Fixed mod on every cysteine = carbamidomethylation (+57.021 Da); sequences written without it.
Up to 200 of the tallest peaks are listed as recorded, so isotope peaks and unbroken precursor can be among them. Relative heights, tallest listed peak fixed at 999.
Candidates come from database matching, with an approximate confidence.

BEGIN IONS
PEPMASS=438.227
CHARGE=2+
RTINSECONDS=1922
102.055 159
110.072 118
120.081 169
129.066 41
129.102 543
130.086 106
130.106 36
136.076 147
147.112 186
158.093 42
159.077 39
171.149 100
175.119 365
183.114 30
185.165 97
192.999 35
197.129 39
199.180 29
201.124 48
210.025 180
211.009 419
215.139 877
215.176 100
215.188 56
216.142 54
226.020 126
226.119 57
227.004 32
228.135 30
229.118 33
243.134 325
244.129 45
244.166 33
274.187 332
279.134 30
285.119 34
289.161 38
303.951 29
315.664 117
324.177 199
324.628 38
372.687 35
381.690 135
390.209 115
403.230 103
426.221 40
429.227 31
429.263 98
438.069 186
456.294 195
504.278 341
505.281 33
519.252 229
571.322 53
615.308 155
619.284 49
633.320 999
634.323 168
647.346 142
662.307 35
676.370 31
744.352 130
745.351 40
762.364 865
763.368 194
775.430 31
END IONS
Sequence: LEETEVR
Estimated probability: 99%
Also possible: -
Modified residues: none
Calculated mass: 874.4396 Da
Matched intensity: 53%
Cleavages seen: 6 of 6
Source protein: Cell cycle and apoptosis regulator protein 2 (Ccar2, Q8VDP4)
Organism: Mus musculus
Order taken from the database: none
Marked peaks: 633.320 is y5 | 215.139 is a2 | 762.364 is y6 | 175.119 is y1 | 504.278 is y4 | 274.187 is y2 | 243.134 is b2 | 763.368 is y6+i | 634.323 is y5+i | 102.055 is E immonium | 615.308 is y5-H2O | 744.352 is y6-H2O | 403.230 is y3 | 216.142 is a2+i | 201.124 is internal EV-CO | 244.129 is y4-NH3^2 | 158.093 is y1-NH3 | 745.351 is y6-H2O+i | 229.118 is internal EV | 505.281 is y4+i

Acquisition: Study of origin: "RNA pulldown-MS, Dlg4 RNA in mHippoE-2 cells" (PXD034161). Sampled organism(s): Mus musculus. Experimental condition: strain: mHippoE-2; material: hippocampal cell line lysate; extract: RNA pulldown, streptavidin-agarose, biotin elution. Proteins were proteolysed with trypsin. Recorded on Q Exactive HF.